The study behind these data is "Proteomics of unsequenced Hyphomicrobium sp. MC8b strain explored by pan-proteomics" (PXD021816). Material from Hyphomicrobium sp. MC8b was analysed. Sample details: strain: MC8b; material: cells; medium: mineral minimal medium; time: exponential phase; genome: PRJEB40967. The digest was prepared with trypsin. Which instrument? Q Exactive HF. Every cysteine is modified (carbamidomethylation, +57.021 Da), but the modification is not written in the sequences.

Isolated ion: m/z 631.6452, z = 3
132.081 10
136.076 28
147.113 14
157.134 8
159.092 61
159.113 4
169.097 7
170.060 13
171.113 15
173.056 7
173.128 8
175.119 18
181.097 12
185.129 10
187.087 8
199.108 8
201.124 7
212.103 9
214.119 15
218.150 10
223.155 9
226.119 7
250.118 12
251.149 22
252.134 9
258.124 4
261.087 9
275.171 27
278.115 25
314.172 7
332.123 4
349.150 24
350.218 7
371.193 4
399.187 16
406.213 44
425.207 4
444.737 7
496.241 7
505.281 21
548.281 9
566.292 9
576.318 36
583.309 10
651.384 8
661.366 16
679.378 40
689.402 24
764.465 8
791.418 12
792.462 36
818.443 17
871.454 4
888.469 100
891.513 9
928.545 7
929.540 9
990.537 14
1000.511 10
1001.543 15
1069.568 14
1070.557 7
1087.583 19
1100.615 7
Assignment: GDVNYAWPTAEIAVMGAK [99%]
Chemical formula: C85H129N21O26S
Calculated mass: 1891.9138 Da
Error: -0.0 ppm
Bonds covered: 11 of 17
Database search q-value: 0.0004
Neutral mass: 1891.914 Da
Order not shown by the fragments: G1-D2, V3-W7, T9-A10
Matched peaks:
132.081 10 unknown
136.076 28 Imm-Y
147.113 14 y1
157.134 8 unknown
159.092 61 Imm-W
159.113 4 unknown
169.097 7 unknown
170.060 13 unknown
171.113 15 unknown
173.056 7 b2
173.128 8 unknown
175.119 18 unknown
181.097 12 unknown
185.129 10 unknown
187.087 8 unknown
199.108 8 unknown
201.124 7 y2-NH3
212.103 9 unknown
214.119 15 unknown
218.150 10 y2
223.155 9 unknown
226.119 7 unknown
250.118 12 unknown
251.149 22 unknown
252.134 9 unknown
258.124 4 unknown
261.087 9 unknown
275.171 27 y3
278.115 25 unknown
314.172 7 internal AEI
332.123 4 unknown
349.150 24 internal NYA
350.218 7 unknown
371.193 4 unknown
399.187 16 internal PTAE
406.213 44 y4
425.207 4 unknown
444.737 7 unknown
496.241 7 unknown
505.281 21 y5
548.281 9 unknown
566.292 9 unknown
576.318 36 y6
583.309 10 internal PTAEIA
651.384 8 unknown
661.366 16 unknown
679.378 40 unknown
689.402 24 y7
764.465 8 unknown
791.418 12 unknown
792.462 36 unknown
818.443 17 y8
871.454 4 unknown
888.469 100 unknown
891.513 9 unknown
928.545 7 unknown
929.540 9 unknown
990.537 14 y10
1000.511 10 unknown
1001.543 15 unknown
1069.568 14 y11-H2O
1070.557 7 y11-NH3
1087.583 19 y11
1100.615 7 unknown
Apparently also in the isolation window: HLVDTLIVIPNQNLFR, 3+, precursor 631.36. Ions: y1 175.119, b2 251.149, b3 350.218, b5 566.292, b6 679.378, y6 791.418, b7 792.462, y7 888.469, y9 1100.615